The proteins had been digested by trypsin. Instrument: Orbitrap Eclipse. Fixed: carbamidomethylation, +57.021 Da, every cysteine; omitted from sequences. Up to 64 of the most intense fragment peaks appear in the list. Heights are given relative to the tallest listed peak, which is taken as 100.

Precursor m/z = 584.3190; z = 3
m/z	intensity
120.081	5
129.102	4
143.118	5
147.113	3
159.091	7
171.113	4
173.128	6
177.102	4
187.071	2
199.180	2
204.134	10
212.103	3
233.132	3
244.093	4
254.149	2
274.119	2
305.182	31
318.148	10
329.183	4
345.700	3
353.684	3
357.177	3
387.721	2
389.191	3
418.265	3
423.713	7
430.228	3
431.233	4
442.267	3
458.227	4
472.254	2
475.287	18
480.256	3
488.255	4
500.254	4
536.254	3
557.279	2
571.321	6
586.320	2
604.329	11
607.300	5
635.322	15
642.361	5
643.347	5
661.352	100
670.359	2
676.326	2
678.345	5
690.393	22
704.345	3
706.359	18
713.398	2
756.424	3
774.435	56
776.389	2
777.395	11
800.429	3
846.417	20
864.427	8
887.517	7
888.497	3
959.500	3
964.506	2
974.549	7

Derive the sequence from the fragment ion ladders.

The precursor at m/z 584.3190, charge 3+, has a neutral mass of 1749.935 Da.

Here is the y series, read from the C-terminus and starting from water plus a proton (19.018):
y1 147.113: +128.095 = K
y2 204.134: +57.021 = G
y3 305.182: +101.048 = T
y4 418.265: +113.083 = L/I
y5 475.287: +57.022 = G
y6 604.329: +129.042 = E
y7 661.352: +57.023 = G
y8 774.435: +113.083 = L/I
y9 887.517: +113.082 = L/I
y10 974.549: +87.032 = S
Step from the final y ion to the whole peptide (MH+): 776.39 = residues left unassigned

We read the b series from the N-terminus, starting from a proton (1.007):
b2 171.113: +170.106 = a gap that fits A + V, or G + L/I (order open)
b3 318.148: +147.035 = M(+15.99)
b4 431.233: +113.085 = L/I
b5 488.255: +57.022 = G
b6 635.322: +147.067 = F
b7 706.359: +71.037 = A
b8 777.395: +71.036 = A
b9 864.427: +87.032 = S

Sequence with mass gaps: {170.106}M(ox)LGFAASLLGEGLTGK. I and L are not distinguished.

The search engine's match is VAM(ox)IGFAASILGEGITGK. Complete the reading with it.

- VA: calculated 170.106, observed 170.106
Its calculated mass is 1749.934 Da, and the precursor gives 1749.935.

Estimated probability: 99%
Ions assigned:
661.352 → y(7)
774.435 → y(8)
305.182 → y(3)
846.417 → b(9)-H2O
706.359 → b(7)
475.287 → y(5)
635.322 → b(6)
604.329 → y(6)
777.395 → b(8)
318.148 → b(3)
204.134 → y(2)
864.427 → b(9)
974.549 → y(10)
887.517 → y(9)
571.321 → b(6)-CH4SO
120.081 → immonium F
143.118 → a(2)
642.361 → b(7)-CH4SO
488.255 → b(5)
171.113 → b(2)
244.093 → int. GEG
329.183 → int. GITG
129.102 → y(1)-H2O
431.233 → b(4)
357.177 → int. LGEG
959.500 → b(10)-H2O
418.265 → y(4)
147.113 → y(1)
800.429 → b(9)-CH4SO
756.424 → y(8)-H2O
713.398 → b(8)-CH4SO
254.149 → b(3)-CH4SO
387.721 → y(8)++
586.320 → y(6)-H2O
187.071 → int. GE